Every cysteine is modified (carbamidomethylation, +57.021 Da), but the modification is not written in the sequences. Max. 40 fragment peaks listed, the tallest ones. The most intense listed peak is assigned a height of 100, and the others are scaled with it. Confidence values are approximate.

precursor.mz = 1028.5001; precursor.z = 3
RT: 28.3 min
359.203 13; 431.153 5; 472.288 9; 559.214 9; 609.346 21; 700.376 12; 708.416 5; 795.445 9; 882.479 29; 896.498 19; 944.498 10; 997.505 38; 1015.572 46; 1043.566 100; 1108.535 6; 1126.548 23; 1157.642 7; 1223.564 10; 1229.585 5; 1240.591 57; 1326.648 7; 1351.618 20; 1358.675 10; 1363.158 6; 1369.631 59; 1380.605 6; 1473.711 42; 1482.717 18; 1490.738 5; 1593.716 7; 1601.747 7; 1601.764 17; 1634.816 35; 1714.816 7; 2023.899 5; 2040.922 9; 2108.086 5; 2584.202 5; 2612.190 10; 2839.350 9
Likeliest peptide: FPDALRPFVPW(+31.99)DQLENEDSSVHISPR
Estimated probability: 85%
Modified residues: dioxidation on W11
Elemental formula: C138H203N37O44
Mass error: +0.0 ppm
Intensity explained: 83%
Backbone bonds with an ion: 16 of 25
Protein match: Exostosin-1 (EXT1, Q16394)
Position in protein: 58-83
Residues whose order the peaks leave open: F1-P2, D3-R6, P7-F8, P10-D12, S24-R26
Fragment assignments:
y3 359.203
internal PW(+31.99)D 431.153
y4 472.288
internal PW(+31.99)DQ 559.214
y5 609.346
b6 700.376
y6 708.416
y7 795.445
y8 882.479
b8 944.498
y9 997.505
a9 1015.572
b9 1043.566
y10-H2O 1108.535
y10 1126.548
y11-NH3 1223.564
y11 1240.591
y12-H2O 1351.618
b23^2 1363.158
y12 1369.631
b12 1473.711
y13 1482.717
b13 1601.764
y17-NH3 2023.899
y17 2040.922
a22 2584.202
b22 2612.190
y24 2839.350

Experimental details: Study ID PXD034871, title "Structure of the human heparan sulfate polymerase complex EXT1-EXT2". The sample is from Homo sapiens. Conditions of this sample: strain: FreeStyle 293-F; material: purified recombinant protein complex (EXT1-EXT2); genotype: co-expression of N-terminally truncated EXT1 and EXT2 (His-tagged, secreted); extract: in-gel trypsin digest. The peptides come from proteins digested with trypsin. These spectra were measured on Q Exactive.